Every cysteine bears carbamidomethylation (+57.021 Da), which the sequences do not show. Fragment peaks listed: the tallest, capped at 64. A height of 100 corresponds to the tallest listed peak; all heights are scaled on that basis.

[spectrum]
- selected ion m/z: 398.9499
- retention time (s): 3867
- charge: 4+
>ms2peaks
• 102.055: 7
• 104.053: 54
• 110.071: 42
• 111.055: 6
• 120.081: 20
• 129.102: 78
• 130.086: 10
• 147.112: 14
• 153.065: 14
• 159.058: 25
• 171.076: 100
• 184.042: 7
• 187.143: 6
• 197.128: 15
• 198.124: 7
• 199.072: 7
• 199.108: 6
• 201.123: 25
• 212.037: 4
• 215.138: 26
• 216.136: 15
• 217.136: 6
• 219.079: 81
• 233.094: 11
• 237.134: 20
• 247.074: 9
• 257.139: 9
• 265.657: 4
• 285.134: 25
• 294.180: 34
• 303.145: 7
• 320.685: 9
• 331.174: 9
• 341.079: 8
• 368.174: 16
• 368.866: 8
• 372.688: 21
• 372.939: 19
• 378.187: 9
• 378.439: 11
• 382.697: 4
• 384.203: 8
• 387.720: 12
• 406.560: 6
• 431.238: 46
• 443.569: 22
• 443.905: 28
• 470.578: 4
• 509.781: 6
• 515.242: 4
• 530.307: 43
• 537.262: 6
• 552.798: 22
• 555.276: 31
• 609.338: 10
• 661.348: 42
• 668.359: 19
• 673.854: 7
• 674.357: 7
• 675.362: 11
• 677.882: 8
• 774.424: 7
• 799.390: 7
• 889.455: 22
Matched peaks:
y1 +K 147.112
y2 +F 294.180
y3 +H 431.238
y4 +V 530.307
y4^2+ 265.657
y5 +M 661.348
y5^2+ 331.174
y6 +I 774.424
y6^2+ 387.720
y7 +D 889.455
y9^2+ +SK 552.798
y9^3+ 368.866
y10^2+ +L 609.338
y10^3+ 406.560
y11^2+ +E 673.854
b2 +DM 247.074
y1-H2O 129.102
y1-NH3 130.086
a2 219.079
internal LS 201.123
internal VH 237.134
internal HF-CO 257.139
internal HF 285.134
internal MVH 368.174
internal VHF 384.203
internal MVHF 515.242
E immonium 102.055
M immonium 104.053
H immonium 110.071
F immonium 120.081
y11^2+ 13C 674.357
Proposed peptides:
* DMELSKDIMVHFK	99%
Modified residues: none | Theoretical neutral mass: 1591.7738 Da | Error: -2.1 ppm | Explained intensity: 59% | From protein: Cullin-4A (CUL4A, Q13619) | Order taken from the database: D1-M2, S5-K6

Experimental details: Sample species: Homo sapiens. Sample conditions: extract: whole proteome; method: triplex SILAC (light/medium/heavy), basic reversed-phase fractionation, Q Exactive; silac mix: light lenalidomide 1 uM, medium lenalidomide 10 uM, heavy DMSO; fraction: 11. Proteins were cut into peptides with trypsin. The fragmentation method was HCD.